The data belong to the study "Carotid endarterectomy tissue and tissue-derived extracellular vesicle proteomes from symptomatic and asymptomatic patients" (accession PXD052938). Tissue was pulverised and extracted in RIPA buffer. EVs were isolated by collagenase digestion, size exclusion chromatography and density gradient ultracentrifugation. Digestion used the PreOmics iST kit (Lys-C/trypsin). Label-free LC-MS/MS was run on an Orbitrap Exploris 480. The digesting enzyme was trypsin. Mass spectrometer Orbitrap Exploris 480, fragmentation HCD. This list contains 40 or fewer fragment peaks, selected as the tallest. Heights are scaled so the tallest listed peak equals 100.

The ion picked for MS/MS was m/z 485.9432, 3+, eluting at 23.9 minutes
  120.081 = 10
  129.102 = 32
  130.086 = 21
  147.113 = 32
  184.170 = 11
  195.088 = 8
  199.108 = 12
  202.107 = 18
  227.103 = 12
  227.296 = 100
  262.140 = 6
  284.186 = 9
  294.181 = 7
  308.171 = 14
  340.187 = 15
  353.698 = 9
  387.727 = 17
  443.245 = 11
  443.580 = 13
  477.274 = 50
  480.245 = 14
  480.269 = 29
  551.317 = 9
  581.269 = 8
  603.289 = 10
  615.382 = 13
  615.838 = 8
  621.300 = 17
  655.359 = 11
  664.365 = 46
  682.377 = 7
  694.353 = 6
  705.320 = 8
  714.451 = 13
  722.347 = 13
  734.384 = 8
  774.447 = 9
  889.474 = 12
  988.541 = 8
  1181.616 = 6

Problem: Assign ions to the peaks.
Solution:
y1-H2O 129.102
y1-NH3 130.086
y1 147.113
y2 262.140
int(PEL) 340.187
y7²⁺ 387.727
y12³⁺ 443.245
y12³⁺ iso1 443.580
precursor-NH3³⁺ 480.269
y10²⁺ 551.317
y11²⁺ 615.838
b12²⁺ 655.359
y12²⁺ 664.365
b6 682.377
y7 774.447
y8 889.474
y9 988.541

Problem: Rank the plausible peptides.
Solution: KPELVN[Deamidated]GRLSVDK
Confidence: very strong, 99%